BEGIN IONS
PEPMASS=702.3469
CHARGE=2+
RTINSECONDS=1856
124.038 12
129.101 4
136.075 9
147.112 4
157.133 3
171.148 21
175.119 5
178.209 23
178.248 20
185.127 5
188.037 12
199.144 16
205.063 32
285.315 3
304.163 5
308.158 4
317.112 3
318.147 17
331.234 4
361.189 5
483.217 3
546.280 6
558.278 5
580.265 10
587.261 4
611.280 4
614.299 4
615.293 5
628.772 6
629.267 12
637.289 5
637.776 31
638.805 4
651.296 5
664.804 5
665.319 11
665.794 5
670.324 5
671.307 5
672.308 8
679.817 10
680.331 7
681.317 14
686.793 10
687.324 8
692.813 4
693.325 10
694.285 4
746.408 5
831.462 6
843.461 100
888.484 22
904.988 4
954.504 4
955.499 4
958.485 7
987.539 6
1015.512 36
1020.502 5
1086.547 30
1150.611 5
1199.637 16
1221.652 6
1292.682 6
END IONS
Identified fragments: 175.119 = y1 | 304.163 = y2 | 746.408 = y6 | 843.461 = y7 | 958.485 = y8 | 1015.512 = y9 | 1086.547 = y10 | 1199.637 = y11 | 205.063 = b2 | 318.147 = b3 | 665.319 = y12-NH3(2+)
Best match: GM(+15.99)LAGDPSILEER, probability 99%
Modifications: oxidation on M2
Error: +2.1 ppm
Intensity explained: 39%
Neutral mass: 1402.679 Da
Specificity: one end was not made by the enzyme
Stretches of unproven order: G1-M2, S8-E11

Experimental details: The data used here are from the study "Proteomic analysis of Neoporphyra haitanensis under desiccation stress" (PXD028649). The biological source of the sample is Pyropia haitanensis. Digest: trypsin. Spectra from Orbitrap Fusion Lumos, fragmentation method HCD.